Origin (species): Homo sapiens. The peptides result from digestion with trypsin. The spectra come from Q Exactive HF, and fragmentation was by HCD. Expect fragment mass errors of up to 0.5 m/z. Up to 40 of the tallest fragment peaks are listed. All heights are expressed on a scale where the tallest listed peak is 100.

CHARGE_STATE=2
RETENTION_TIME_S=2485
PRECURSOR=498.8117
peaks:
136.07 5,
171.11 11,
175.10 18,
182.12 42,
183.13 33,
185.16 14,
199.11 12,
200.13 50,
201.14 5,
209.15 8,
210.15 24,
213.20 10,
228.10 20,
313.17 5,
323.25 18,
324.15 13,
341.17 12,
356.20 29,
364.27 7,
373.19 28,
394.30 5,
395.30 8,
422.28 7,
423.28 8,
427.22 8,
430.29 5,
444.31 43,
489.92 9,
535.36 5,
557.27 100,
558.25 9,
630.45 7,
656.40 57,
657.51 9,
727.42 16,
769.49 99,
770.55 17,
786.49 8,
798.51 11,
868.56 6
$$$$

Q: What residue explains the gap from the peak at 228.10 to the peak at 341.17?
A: They sit 113.07 apart, and that matches leucine or isoleucine (L/I) (residue mass 113.08).

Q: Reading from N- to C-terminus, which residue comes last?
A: Arginine (R)

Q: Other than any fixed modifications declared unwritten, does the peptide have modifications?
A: No, none.

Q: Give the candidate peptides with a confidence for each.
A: QVLVLAPTR
Confidence: very strong, 99%
Could also be: none found

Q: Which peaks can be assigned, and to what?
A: 557.27 y5, 769.49 y7, 656.40 y6, 200.13 a2, 444.31 y4, 356.20 y3-NH3, 373.19 y3, 210.15 b2-H2O, 228.10 b2, 323.25 b3-H2O, 175.10 y1, 770.55 y7 isotope, 341.17 b3, 657.51 y6 isotope, 489.92 prec-H2O²⁺, 558.25 y5 isotope, 423.28 b4-NH3, 427.22 y4-NH3, 422.28 b4-H2O, 868.56 y8, 535.36 b5-H2O, 313.17 a3

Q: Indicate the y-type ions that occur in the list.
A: y1, y3, y4, y5, y6, y7 and y8.

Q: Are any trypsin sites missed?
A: No.

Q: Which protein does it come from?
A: Nucleolar RNA helicase 2 (DDX21, Q9NR30), residues 262 to 270.

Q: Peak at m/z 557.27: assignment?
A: Assignment for m/z 557.27: y5, i.e. the last 5 residues (LAPTR), charge 1+.